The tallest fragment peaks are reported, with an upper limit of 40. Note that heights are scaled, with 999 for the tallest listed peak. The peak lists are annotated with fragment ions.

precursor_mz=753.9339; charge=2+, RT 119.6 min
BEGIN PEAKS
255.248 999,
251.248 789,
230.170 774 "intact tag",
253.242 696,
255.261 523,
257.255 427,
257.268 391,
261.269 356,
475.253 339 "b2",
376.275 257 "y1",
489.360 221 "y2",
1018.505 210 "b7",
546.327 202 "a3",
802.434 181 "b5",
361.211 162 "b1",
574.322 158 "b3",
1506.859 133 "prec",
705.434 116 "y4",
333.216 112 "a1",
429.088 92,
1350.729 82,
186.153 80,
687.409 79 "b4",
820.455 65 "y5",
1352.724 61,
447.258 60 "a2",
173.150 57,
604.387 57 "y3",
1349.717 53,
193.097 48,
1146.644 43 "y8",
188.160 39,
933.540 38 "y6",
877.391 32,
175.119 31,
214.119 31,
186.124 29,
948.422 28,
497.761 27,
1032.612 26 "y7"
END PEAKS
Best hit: (tmt)-MNVLDTDIK(tmt) (99%)
PTMs: a TMT 6/10/11-plex tag on the N-terminus and a TMT 6/10/11-plex tag on K9; Calculated monoisotopic mass: 1505.8529 Da; Error: +0.2 ppm; Matched intensity: 40%; Backbone bonds with an ion: 8 of 8; Order taken from the database: none

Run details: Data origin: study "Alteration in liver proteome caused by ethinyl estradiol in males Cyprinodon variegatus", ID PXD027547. Sample organism: Cyprinodon variegatus. Sample details: run type: fraction series; material: liver; sex: male; TMT mix: 5 ethinyl estradiol 100 ng/L pools and 5 solvent control (DMSO) pools; time: 7 days exposure. The digestion used trypsin. Mass spectrometer used: LTQ Orbitrap Elite.